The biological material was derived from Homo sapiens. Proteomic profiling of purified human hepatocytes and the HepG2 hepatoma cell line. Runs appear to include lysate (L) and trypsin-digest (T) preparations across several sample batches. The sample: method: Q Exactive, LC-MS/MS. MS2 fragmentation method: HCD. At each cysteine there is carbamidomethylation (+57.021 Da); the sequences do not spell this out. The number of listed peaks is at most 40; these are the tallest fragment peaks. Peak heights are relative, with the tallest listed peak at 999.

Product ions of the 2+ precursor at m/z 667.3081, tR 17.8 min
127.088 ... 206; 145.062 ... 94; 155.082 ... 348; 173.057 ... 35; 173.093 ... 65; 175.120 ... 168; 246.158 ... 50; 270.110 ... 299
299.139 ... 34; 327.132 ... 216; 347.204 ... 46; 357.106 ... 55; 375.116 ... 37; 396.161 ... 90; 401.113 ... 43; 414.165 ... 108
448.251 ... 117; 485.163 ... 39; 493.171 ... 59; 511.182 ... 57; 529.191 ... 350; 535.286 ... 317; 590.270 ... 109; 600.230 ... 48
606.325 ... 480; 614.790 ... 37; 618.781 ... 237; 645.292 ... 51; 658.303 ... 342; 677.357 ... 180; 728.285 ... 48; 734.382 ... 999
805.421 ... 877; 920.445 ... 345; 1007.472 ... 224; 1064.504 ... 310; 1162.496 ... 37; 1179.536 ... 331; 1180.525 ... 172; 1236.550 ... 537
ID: PGN[Deamidated]GSDAGAASTTAR
Assignment confidence: 99%
Mods: deamidation on N3
Chemical formula: C51H84N18O24
Error: +8.3 ppm
From protein: Short-chain specific acyl-CoA dehydrogenase, mitochondrial (ACADS, P16219)
Protein positions: 157-171
Fragment annotation:
y1: 175.120
y2: 246.158
y3: 347.204
y4: 448.251
y5: 535.286
y6: 606.325
y7: 677.357
y8: 734.382
y9: 805.421
y10: 920.445
y11: 1007.472
y12: 1064.504
y13: 1179.536
y13²⁺: 590.270
y14: 1236.550
y14²⁺: 618.781
b2: 155.082
b3: 270.110
b4: 327.132
b5: 414.165
b6: 529.191
b7: 600.230
b9: 728.285
y13-NH3: 1162.496
b6-H2O: 511.182
a2: 127.088
a4: 299.139
parent-H2O²⁺: 658.303
int GS: 145.062
int GN[Deamidated]: 173.057
int TA: 173.093
int N[Deamidated]GSD: 375.116